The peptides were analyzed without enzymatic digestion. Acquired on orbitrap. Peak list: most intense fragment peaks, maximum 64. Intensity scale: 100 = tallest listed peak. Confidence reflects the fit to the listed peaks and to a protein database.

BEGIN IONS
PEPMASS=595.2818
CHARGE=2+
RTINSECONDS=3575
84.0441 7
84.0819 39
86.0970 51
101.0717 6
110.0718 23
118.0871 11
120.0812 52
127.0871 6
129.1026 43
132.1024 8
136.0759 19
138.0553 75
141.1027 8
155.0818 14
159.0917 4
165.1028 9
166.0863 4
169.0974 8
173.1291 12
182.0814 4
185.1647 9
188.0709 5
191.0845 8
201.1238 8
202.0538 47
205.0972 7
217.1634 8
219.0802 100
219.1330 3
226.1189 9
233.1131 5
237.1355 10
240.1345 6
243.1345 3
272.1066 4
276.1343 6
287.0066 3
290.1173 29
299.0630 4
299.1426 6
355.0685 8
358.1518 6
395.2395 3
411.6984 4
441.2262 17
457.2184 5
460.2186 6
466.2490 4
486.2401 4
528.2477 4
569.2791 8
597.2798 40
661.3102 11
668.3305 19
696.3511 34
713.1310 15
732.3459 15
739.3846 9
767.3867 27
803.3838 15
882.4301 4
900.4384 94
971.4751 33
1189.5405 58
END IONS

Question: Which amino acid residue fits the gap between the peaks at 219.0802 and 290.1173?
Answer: The spacing of 71.0371 matches alanine (A), whose residue mass is 71.0371.

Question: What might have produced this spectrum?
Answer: AM(ox)APAAGYHVW (prob. 90%)

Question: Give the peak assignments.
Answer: 110.0718: immonium H, 136.0759: immonium Y, 155.0818: b2-CH4SO, 159.0917: immonium W, 191.0845: a2, 205.0972: y1, 219.0802: b2, 226.1189: b3-CH4SO, 240.1345: int(APA), 272.1066: b3-H2O, 290.1173: b3, 358.1518: int(GYH), 441.2262: y3, 457.2184: int(GYHV), 460.2186: int(PAAGY), 486.2401: y9²⁺, 597.2798: int(PAAGYH), 661.3102: y5, 732.3459: y6, 803.3838: y7, 900.4384: y8, 971.4751: y9, 1189.5405: parent